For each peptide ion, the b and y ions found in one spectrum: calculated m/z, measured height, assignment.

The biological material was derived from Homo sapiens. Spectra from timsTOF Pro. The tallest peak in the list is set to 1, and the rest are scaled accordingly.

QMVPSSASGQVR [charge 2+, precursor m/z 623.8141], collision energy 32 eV
[
260.106(0.61) [b2]
359.175(0.12) [b3]
402.246(0.36) [y3]
456.228(0.12) [b4]
546.299(0.37) [y5]
701.329(0.15) [b7]
845.382(0.36) [b9]
888.453(0.86) [y9]
987.522(1.00) [y10]
]

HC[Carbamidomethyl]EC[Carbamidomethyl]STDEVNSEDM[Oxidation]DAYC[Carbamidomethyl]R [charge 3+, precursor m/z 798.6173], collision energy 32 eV
[
335.150(0.37) [y2]
416.160(0.41) [y6++]
498.213(0.41) [y3]
510.163(0.71) [b8++]
538.195(0.75) [y8++]
559.698(0.36) [b9++]
569.250(0.26) [y4]
581.711(0.44) [y9++]
587.170(0.26) [b4]
616.719(0.37) [b10++]
638.732(0.52) [y10++]
660.235(0.57) [b11++]
674.202(0.38) [b5]
684.277(0.33) [y5]
688.266(0.46) [y11++]
752.788(0.15) [y12++]
775.250(0.26) [b6]
831.312(0.41) [y6]
890.277(0.27) [b7]
946.339(1.00) [y7]
1019.319(0.29) [b8]
1075.382(0.21) [y8]
1118.388(0.34) [b9]
1162.414(0.50) [y9]
1232.431(0.32) [b10]
1276.457(0.24) [y10]
1319.463(0.21) [b11]
1375.525(0.24) [y11]
1448.505(0.23) [b12]
]

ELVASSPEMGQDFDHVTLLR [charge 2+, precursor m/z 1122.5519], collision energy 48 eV
[
288.203(0.71) [y2]
342.202(0.72) [b3]
401.287(1.00) [y3]
413.239(0.43) [b4]
502.335(0.50) [y4]
601.403(0.72) [y5]
853.489(0.36) [y7]
944.439(0.58) [b9]
1000.557(0.40) [y8]
1115.584(0.53) [y9]
1300.664(0.75) [y11]
]

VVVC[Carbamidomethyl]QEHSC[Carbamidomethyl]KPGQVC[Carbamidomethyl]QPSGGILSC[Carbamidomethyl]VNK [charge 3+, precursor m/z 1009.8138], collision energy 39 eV
[
458.243(0.36) [b4]
586.302(0.46) [b5]
607.287(0.41) [y5]
614.284(0.90) [b10++]
715.344(1.00) [b6]
852.403(0.90) [b7]
852.414(0.44) [y16++]
884.900(0.51) [b15++]
900.940(0.54) [y17++]
947.498(0.36) [y9]
948.929(0.80) [b16++]
1034.530(0.47) [y10]
1088.519(0.69) [y20++]
1097.993(0.48) [b20++]
1099.466(0.18) [b9]
1131.583(0.63) [y11]
1211.077(0.36) [b22++]
1221.570(0.81) [y22++]
1227.561(0.29) [b10]
1254.593(0.66) [b23++]
1365.614(0.49) [y24++]
1518.740(0.07) [y14]
]

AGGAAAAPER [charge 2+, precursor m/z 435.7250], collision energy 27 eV
[
328.162(0.69) [b5]
401.214(1.00) [y3]
472.251(0.77) [y4]
543.289(0.92) [y5]
614.326(0.40) [y6]
742.384(0.85) [y8]
]

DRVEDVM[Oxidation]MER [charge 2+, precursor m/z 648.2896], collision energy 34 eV
[
272.135(1.00) [b2]
615.273(0.45) [b5]
681.306(0.77) [y5]
796.333(0.52) [y6]
861.377(0.61) [b7]
]

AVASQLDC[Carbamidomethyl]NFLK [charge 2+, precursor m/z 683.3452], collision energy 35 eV
[
242.150(0.29) [b3]
260.197(0.32) [y2]
329.182(0.44) [b4]
407.265(0.24) [y3]
457.241(0.21) [b5]
521.308(0.20) [y4]
570.325(0.26) [b6]
681.339(0.49) [y5]
685.352(0.03) [b7]
796.366(0.50) [y6]
909.450(1.00) [y7]
1037.508(0.19) [y8]
1106.494(0.16) [b10]
1124.541(0.20) [y9]
1195.578(0.40) [y10]
]

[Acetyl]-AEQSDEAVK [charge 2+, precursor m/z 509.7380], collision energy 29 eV
[
246.181(0.66) [y2]
317.218(0.44) [y3]
446.261(0.33) [y4]
561.288(0.31) [y5]
648.320(0.53) [y6]
776.378(1.00) [y7]
905.421(0.23) [y8]
]

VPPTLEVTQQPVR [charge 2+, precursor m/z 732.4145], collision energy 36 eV
[
294.181(0.79) [b3]
508.313(0.59) [b5]
637.356(0.38) [b6]
827.473(0.96) [y7]
956.516(1.00) [y8]
1267.700(0.41) [y11]
]

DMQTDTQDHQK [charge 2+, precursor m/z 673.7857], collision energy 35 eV
[
375.133(0.61) [b3]
412.230(0.94) [y3]
756.363(0.59) [y6]
871.390(0.59) [y7]
972.438(1.00) [y8]
]

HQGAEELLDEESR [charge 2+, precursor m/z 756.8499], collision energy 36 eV
[
635.263(0.44) [y5]
652.269(0.32) [b6]
748.347(1.00) [y6]
861.431(0.45) [y7]
878.437(0.51) [b8]
990.474(0.86) [y8]
993.464(0.59) [b9]
1247.575(0.52) [y11]
]

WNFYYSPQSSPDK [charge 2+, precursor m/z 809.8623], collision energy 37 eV
[
301.130(0.71) [b2]
446.225(0.68) [y4]
448.198(0.63) [b3]
533.257(0.71) [y5]
611.261(0.38) [b4]
758.368(0.44) [y7]
845.400(0.46) [y8]
1008.463(0.53) [y9]
1171.527(0.49) [y10]
1318.595(0.37) [y11]
1432.638(1.00) [y12]
]

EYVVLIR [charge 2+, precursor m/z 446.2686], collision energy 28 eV
[
288.203(0.10) [y2]
293.113(0.03) [b2]
392.182(0.03) [b3]
401.287(0.36) [y3]
500.355(1.00) [y4]
599.424(0.63) [y5]
762.487(0.10) [y6]
]

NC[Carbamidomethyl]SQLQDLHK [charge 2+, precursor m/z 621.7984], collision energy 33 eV
[
284.172(1.00) [y2]
397.256(0.52) [y3]
490.171(0.33) [b4]
512.283(0.48) [y4]
603.255(0.41) [b5]
640.341(0.24) [y5]
753.425(0.39) [y6]
881.484(0.45) [y7]
959.425(0.10) [b8]
968.516(0.23) [y8]
]